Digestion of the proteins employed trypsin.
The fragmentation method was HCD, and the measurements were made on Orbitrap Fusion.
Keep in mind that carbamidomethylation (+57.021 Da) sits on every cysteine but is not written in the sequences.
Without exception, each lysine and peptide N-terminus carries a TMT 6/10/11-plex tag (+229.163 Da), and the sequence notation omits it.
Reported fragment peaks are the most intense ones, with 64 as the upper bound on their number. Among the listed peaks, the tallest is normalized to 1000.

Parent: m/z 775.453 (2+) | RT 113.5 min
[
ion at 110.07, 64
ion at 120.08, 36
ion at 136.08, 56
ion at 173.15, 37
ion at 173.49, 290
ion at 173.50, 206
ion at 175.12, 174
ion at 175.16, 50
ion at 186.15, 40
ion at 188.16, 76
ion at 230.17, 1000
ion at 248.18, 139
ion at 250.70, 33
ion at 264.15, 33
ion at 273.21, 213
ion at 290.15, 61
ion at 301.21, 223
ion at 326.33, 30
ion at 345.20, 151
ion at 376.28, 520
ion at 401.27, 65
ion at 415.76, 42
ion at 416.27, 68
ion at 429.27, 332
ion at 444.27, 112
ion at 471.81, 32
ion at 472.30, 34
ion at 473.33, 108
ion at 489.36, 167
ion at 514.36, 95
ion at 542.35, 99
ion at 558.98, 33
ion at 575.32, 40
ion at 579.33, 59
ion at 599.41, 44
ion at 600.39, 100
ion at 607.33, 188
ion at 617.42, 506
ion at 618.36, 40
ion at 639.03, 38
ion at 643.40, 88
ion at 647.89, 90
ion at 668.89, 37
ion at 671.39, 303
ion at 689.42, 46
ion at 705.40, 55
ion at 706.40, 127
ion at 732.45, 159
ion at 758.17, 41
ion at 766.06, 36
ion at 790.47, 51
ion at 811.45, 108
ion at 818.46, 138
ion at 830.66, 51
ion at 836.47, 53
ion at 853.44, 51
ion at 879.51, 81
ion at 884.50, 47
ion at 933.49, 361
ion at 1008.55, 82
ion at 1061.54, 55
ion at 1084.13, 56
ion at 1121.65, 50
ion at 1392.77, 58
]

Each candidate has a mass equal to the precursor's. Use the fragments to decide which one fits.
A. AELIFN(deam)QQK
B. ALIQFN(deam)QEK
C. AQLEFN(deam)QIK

Option: C; peptide: AQLEFN(deam)QIK. Matches among the b and y ions: 2 for A, 2 for B and 14 for C.

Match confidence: firm, 99%
Marked peaks: 376.28 y1 | 489.36 y2 | 617.42 y3 | 732.45 y4 | 879.51 y5 | 1008.55 y6 | 1121.65 y7 | 301.21 b1 | 429.27 b2 | 542.35 b3 | 671.39 b4 | 818.46 b5 | 933.49 b6 | 1061.54 b7 | 599.41 y3-H2O | 600.39 y3-NH3 | 273.21 a1 | 401.27 a2 | 514.36 a3 | 643.40 a4 | 790.47 a5 | 120.08 Imm-F | 230.17 cleaved tag